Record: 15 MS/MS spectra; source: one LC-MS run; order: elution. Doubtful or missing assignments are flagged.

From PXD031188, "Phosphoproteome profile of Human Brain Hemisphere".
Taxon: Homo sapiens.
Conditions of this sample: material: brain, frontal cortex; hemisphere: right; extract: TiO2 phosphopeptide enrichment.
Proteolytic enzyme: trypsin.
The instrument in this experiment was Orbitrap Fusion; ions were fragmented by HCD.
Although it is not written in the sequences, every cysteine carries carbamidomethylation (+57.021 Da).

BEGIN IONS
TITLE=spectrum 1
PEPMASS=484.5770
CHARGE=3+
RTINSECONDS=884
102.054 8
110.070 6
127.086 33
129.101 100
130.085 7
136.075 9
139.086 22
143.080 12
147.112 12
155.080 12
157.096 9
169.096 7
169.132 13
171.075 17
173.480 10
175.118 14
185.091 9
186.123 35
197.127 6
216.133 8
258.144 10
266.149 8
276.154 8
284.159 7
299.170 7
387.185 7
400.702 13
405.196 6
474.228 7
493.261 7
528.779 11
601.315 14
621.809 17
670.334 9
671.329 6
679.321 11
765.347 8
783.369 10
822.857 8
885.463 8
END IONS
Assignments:
129.10: y1-H2O
186.12: b2
601.32: y5
147.11: y1
258.14: y2-H2O
670.33: y6-H3PO4
102.05: imm. E
266.15: int SPV-H2O
276.15: y2
885.46: y8-H3PO4
387.19: y3-H2O
130.09: y1-NH3
169.10: b2-NH3
284.16: int SPV
405.20: y3
Possible identities:
1. GKSPVSKS[Phospho]PVEEK (90%)
2. GKS[Phospho]PVSKSPVEEK (5%)
Mods: phosphorylation on S8; Chemical formula: C59H103N16O24P; Protein: Neurofilament medium polypeptide (NEFM, P07197); Order taken from the database: G1-K2, S3-S8, P9-V10

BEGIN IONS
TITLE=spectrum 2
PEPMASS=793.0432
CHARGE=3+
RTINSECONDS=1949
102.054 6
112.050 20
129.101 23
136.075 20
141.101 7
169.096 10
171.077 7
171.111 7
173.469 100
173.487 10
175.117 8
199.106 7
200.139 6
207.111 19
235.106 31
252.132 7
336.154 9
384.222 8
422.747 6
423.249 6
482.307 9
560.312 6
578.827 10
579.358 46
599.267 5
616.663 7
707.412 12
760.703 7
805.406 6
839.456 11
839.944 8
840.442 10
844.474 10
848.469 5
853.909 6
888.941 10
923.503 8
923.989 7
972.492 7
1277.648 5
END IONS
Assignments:
579.36: y5
235.11: b2
136.08: imm. Y
207.11: a2
707.41: y6
844.47: y7
578.83: y10²⁺
482.31: y4
336.15: b3
175.12: y1
972.49: y18-H3PO4²⁺
423.25: y7²⁺ iso1
422.75: y7²⁺
805.41: y14²⁺
Possible identities:
1. YATPAPS[Phospho]AKSS[Phospho]PSKHQPPPIR (50%)
2. YATPAPS[Phospho]AKS[Phospho]SPSKHQPPPIR (20%)
3. YATPAPSAKS[Phospho]S[Phospho]PSKHQPPPIR (15%)

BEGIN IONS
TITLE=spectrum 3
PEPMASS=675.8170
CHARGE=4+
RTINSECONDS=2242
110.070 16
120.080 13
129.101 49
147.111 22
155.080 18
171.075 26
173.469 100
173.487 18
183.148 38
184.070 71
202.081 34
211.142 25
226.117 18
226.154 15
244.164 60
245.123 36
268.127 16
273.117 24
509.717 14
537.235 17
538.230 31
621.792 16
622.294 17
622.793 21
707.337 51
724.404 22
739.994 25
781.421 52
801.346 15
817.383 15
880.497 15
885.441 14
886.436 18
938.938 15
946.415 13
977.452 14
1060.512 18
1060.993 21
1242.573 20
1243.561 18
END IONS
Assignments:
184.07: b3-H2O
244.16: y2
129.10: y1-H2O
245.12: a4
202.08: b3
739.99: y22³⁺
273.12: b4
147.11: y1
622.79: y13²⁺ iso2
1242.57: y13
226.12: int GAP
1060.51: y22-H3PO4²⁺
622.29: y13²⁺ iso1
110.07: imm. H
621.79: y13²⁺
226.15: y2-H2O
885.44: y8
120.08: imm. F
Possible identities:
1. GSGAPLPPS[Phospho]GSKDQVGGGGEFGGHDKPK (45%)
2. GSGAPLPPSGS[Phospho]KDQVGGGGEFGGHDKPK (40%)
Protein: Vesicular inhibitory amino acid transporter (SLC32A1, Q9H598)

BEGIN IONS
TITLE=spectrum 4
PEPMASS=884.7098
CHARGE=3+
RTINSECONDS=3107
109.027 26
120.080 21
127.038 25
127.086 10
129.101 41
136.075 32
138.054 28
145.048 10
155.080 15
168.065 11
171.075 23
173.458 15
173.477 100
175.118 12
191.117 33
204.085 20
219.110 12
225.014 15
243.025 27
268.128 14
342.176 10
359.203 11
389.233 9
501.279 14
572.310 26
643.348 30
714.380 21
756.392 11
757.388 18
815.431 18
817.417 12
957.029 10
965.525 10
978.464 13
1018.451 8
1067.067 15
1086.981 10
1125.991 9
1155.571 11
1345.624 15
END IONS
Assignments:
191.12: a2
136.08: imm. Y
643.35: y7
572.31: y6
120.08: imm. F
714.38: y8
815.43: y9
1345.62: y15
501.28: y5
219.11: b2
175.12: y1
359.20: y3
1086.98: y23-H3PO4²⁺
342.18: y3-NH3
Possible identities:
1. AFYGS[Phospho]EEDEAKGAGSEETAAAAAPSR (70%)
2. AFYGSEEDEAKGAGS[Phospho]EETAAAAAPSR (10%)
3. AFY[Phospho]GSEEDEAKGAGSEETAAAAAPSR (5%)
Protein: AP-3 complex subunit beta-2 (AP3B2, Q13367)

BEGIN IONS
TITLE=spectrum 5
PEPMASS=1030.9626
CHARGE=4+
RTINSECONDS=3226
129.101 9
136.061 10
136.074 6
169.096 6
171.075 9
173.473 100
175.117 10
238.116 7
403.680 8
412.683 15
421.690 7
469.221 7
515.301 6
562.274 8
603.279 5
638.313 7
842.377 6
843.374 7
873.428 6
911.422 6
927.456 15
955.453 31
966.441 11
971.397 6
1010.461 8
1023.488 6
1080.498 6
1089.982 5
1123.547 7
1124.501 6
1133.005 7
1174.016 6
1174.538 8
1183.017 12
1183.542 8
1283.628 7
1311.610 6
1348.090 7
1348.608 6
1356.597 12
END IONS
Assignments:
955.45: b9
927.46: a9
412.68: b8-H2O²⁺
1356.60: y26-H3PO4²⁺
1183.02: y23-H3PO4²⁺
966.44: y18-H3PO4²⁺
175.12: y1
562.27: b11²⁺
469.22: b9-H2O²⁺
1123.55: b11
1283.63: a13
421.69: b8²⁺
515.30: y4
1311.61: b13
971.40: y8
842.38: b8
136.07: imm. Y
Possible identities:
1. SRGEHSSTLPASTPSYTSGTSPTSLSSLEEDSDSS[Phospho]PSRR (30%)
2. SRGEHSSTLPASTPSYTSGTSPTSLSSLEEDS[Phospho]DSSPSRR (5%)
3. SRGEHSSTLPASTPSYTSGTSPTSLSSLEEDSDS[Phospho]SPSRR (5%)

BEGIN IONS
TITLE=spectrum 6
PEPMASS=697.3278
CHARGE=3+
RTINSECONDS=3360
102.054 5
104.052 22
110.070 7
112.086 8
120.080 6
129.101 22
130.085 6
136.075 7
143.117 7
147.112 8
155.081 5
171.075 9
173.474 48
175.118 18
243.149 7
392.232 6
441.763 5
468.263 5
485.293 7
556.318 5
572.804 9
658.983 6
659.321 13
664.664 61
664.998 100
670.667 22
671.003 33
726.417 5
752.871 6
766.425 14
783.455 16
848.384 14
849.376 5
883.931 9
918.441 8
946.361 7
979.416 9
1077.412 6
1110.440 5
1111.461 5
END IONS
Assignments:
665.00: parent-H3PO4³⁺ iso1
664.66: parent-H3PO4³⁺
104.05: imm. M
175.12: y1
783.46: y8
766.43: y8-NH3
848.38: b8-H3PO4
883.93: y17²⁺
572.80: y11²⁺
979.42: b9-H3PO4
918.44: y18-H3PO4²⁺
112.09: imm. R-NH3
136.08: imm. Y
946.36: b8
485.29: y4
243.15: y4²⁺
752.87: y15²⁺
392.23: y8²⁺
155.08: int PG
441.76: y9²⁺
468.26: y4-NH3
102.05: imm. E
Possible identities:
1. RS[Phospho]YVSSGEMMVGGLAPGRR (95%)
Mods: phosphorylation on S2; Chemical formula: C83H141N28O29PS2; Protein: Glial fibrillary acidic protein (GFAP, P14136); Order taken from the database: R1-S2, Y3-V4, S5-E8, G12-A15, P16-R18

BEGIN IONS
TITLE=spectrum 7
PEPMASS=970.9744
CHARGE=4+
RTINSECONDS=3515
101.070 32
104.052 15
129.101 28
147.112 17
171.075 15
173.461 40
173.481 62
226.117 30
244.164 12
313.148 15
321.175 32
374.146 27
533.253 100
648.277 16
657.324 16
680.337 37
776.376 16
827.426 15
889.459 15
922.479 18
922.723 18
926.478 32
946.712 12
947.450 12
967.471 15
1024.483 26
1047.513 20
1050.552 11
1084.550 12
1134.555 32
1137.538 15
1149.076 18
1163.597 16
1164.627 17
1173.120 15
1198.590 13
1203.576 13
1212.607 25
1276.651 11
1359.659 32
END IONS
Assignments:
533.25: y5
680.34: y13²⁺
321.18: y3
101.07: imm. Q
1134.56: y11
926.48: b8-H3PO4
1359.66: y13
226.12: int PQ
129.10: y1-H2O
374.15: b3
1212.61: y32³⁺
1047.51: y10
147.11: y1
776.38: y7
648.28: y6
104.05: imm. M
889.46: y8
313.15: int PQS
1084.55: b19-H3PO4²⁺
Possible identities:
1. MNQLLSRT[Phospho]PALS[Phospho]PQRPLTTQQPQSGTLKDPDSSK (40%)
2. MNQLLS[Phospho]RTPALS[Phospho]PQRPLTTQQPQSGTLKDPDSSK (20%)
3. MNQLLSRT[Phospho]PALSPQRPLTT[Phospho]QQPQSGTLKDPDSSK (5%)

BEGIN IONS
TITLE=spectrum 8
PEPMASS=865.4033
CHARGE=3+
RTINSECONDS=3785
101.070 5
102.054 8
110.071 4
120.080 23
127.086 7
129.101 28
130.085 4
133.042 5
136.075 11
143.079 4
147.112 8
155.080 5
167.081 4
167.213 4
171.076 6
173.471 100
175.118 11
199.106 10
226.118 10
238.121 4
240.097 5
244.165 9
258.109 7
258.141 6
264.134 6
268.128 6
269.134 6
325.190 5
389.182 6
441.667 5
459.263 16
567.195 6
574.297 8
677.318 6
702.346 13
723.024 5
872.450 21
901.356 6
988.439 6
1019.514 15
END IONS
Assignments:
120.08: imm. F
872.45: y8
459.26: y4
1019.51: y9
702.35: y6
175.12: y1
102.05: imm. E
389.18: b3
101.07: imm. Q
Possible identities:
1. MKEPSS[Phospho]PPPAPTSSTFGLQDGNLR (40%)
2. MKEPSSPPPAPTS[Phospho]STFGLQDGNLR (15%)
3. MKEPS[Phospho]SPPPAPTSSTFGLQDGNLR (15%)
4. MKEPSSPPPAPTSS[Phospho]TFGLQDGNLR (10%)

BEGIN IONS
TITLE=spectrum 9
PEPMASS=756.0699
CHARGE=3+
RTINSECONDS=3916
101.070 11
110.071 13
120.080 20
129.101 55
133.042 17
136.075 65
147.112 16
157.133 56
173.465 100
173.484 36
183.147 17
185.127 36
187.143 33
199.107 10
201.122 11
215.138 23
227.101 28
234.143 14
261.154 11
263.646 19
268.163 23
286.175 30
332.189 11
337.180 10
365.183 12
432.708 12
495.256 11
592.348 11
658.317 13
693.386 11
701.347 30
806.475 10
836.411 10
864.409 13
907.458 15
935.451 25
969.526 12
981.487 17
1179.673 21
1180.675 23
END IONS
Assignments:
136.08: imm. Y
157.13: a2
129.10: y1-H2O
185.13: b2
286.18: b3
268.16: b3-H2O
1180.68: y10 iso1
1179.67: y10
133.04: imm. C(cam)
147.11: y1
234.14: y2
365.18: y3
592.35: y5
693.39: y6
101.07: imm. Q
806.48: y7
Possible identities:
1. AITIANQTNCPLYITKVMSK (99%)
Mods: only the fixed ones; Chemical formula: C99H168N26O30S2; Protein: Dihydropyrimidinase-related protein 2 (DPYSL2, Q16555); Order taken from the database: A1-I2, I4-C10, P11-Y13, K16-V17

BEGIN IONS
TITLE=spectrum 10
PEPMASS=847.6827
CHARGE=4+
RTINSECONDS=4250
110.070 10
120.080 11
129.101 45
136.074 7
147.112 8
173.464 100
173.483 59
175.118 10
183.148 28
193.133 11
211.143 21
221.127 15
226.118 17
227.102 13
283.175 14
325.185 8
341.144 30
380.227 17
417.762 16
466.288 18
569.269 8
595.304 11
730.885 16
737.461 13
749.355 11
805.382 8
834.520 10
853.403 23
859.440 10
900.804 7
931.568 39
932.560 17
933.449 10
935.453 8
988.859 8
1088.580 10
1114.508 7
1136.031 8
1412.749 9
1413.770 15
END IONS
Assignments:
931.57: y9
183.15: a2
211.14: b2
466.29: y9²⁺
380.23: int PPGK
417.76: y8²⁺
283.18: int PGK
737.46: y7
120.08: imm. F
193.13: b2-H2O
110.07: imm. H
175.12: y1
933.45: y26³⁺
834.52: y8
Possible identities:
1. LPPGKPGVGDVSRPFS[Phospho]PPIHSSS[Phospho]PPPIAPLAR (20%)
2. LPPGKPGVGDVSRPFS[Phospho]PPIHS[Phospho]SSPPPIAPLAR (10%)
3. LPPGKPGVGDVS[Phospho]RPFSPPIHSSS[Phospho]PPPIAPLAR (5%)
4. LPPGKPGVGDVSRPFSPPIHS[Phospho]SS[Phospho]PPPIAPLAR (5%)

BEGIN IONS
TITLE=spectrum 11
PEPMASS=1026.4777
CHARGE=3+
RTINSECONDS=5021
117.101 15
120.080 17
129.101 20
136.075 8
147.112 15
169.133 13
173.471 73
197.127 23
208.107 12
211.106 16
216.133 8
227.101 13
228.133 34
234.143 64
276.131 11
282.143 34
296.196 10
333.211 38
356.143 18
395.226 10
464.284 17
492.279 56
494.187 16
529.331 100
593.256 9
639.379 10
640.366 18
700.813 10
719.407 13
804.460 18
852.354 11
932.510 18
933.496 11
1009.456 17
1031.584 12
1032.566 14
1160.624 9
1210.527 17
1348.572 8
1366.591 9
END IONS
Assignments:
529.33: y5
234.14: y2
492.28: int PPSPL
333.21: y3
282.14: int PPS
228.13: b2
197.13: int PV
129.10: y1-H2O
804.46: y7
932.51: y8
356.14: int PEE
640.37: y6-NH3
120.08: imm. F
211.11: b2-NH3
147.11: y1
227.10: int PE
719.41: b7
169.13: int PV-CO
1031.58: y9
276.13: int QF
639.38: y6-H2O
296.20: int PVV
395.23: int PSPL
1160.62: y10
216.13: y2-H2O
Possible identities:
1. VQPPSPLPSSMDSNSS[Phospho]PEEVQFQPVVSK (50%)
2. VQPPSPLPSSMDSNS[Phospho]SPEEVQFQPVVSK (15%)
3. VQPPSPLPSSMDS[Phospho]NSSPEEVQFQPVVSK (5%)
4. VQPPSPLPS[Phospho]SMDSNSSPEEVQFQPVVSK (5%)

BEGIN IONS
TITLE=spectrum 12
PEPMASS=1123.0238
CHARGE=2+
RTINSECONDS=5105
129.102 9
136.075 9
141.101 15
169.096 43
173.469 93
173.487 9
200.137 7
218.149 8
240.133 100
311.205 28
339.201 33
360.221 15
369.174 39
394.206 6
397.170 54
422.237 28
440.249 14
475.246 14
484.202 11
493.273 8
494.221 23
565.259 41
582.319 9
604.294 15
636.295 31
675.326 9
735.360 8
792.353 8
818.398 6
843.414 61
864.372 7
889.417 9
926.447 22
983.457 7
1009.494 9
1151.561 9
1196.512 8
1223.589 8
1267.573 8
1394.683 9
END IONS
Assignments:
240.13: int PAA
843.41: y9
397.17: b4
565.26: b6
369.17: a4
339.20: int VPAA
636.30: b7
494.22: b5
926.45: y10-H3PO4
604.29: y6
360.22: y4
440.25: int PAAVT
475.25: y5
484.20: int PAAED
675.33: y7
129.10: y1-H2O
735.36: b8
218.15: y2
1196.51: y12
200.14: y2-H2O
818.40: b9-H2O
Possible identities:
1. [Gln->pyro-Glu]-QADVPAAVTAAAATT[Phospho]PAAEDAAAK (95%)
Mods: cyclisation to pyroglutamate on the N-terminus and phosphorylation on T15; Chemical formula: C92H150N25O38P; Protein: Neuromodulin (GAP43, P17677); Order taken from the database: Q1-V4, T9-A12, A13-T15, P16-A17, A23-K24

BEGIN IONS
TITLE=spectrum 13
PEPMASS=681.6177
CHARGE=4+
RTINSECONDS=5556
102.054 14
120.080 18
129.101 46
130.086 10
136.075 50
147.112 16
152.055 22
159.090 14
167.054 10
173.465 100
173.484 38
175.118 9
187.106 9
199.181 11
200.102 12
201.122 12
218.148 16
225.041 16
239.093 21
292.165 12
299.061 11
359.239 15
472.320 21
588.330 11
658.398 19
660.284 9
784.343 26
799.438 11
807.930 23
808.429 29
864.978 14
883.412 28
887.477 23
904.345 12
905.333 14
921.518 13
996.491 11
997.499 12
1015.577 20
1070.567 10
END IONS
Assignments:
136.08: imm. Y
129.10: y1-H2O
808.43: y16²⁺ iso1
883.41: b7
784.34: b6
807.93: y16²⁺
887.48: y9
1015.58: y10
147.11: y1
218.15: y2
102.05: imm. E
201.12: y2-NH3
997.50: b8 iso1
292.17: b2
996.49: b8
588.33: y6
130.09: y1-NH3
Possible identities:
1. YKEEYAVLISEAQAIKADLAAVEAK (90%)
Mods: none; Chemical formula: C123H199N29O40; Protein: Cytoplasmic dynein 1 heavy chain 1 (DYNC1H1, Q14204); Order taken from the database: Y1-K2, E3-A6, S10-I15, A17-L19, A20-E23

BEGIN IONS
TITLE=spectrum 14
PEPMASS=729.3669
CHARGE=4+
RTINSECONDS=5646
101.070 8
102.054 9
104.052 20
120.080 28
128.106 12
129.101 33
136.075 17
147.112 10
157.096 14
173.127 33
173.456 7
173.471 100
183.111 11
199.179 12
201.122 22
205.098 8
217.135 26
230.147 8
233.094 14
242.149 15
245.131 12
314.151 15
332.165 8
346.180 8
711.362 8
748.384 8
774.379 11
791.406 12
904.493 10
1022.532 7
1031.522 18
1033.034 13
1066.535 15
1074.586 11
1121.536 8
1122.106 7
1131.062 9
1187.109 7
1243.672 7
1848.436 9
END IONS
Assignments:
173.13: a2
129.10: y1-H2O
120.08: imm. F
201.12: b2
104.05: imm. M
1031.52: y17²⁺
314.15: b3-H2O
791.41: y6
183.11: b2-H2O
774.38: y6-NH3
1074.59: y9
147.11: y1
904.49: y7
102.05: imm. E
101.07: imm. Q
332.17: b3
346.18: int TMI
1022.53: y17-H2O²⁺
Possible identities:
1. VTMILQS[Phospho]PSFREELEGLIQEQMKK (75%)
2. VTMILQSPS[Phospho]FREELEGLIQEQMKK (15%)
Protein: Beta-adducin (ADD2, P35612)

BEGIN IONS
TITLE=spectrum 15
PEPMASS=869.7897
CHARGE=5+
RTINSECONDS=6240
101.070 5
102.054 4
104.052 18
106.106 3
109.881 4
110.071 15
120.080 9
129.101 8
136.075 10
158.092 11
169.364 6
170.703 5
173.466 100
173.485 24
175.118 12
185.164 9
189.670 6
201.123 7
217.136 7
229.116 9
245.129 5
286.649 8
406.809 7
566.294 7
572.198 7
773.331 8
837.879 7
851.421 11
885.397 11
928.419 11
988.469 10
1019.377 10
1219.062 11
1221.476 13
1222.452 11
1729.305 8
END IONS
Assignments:
104.05: imm. M
110.07: imm. H
1221.48: b10
175.12: y1
851.42: y7
1219.06: y20²⁺
158.09: y1-NH3
988.47: y8
1019.38: b8
136.08: imm. Y
120.08: imm. F
773.33: b6
566.29: y4
101.07: imm. Q
102.05: a1
Possible identities:
1. ELHDMFMDMAMLVESQGEMIDRIEYNVEHAVDYVER (60%)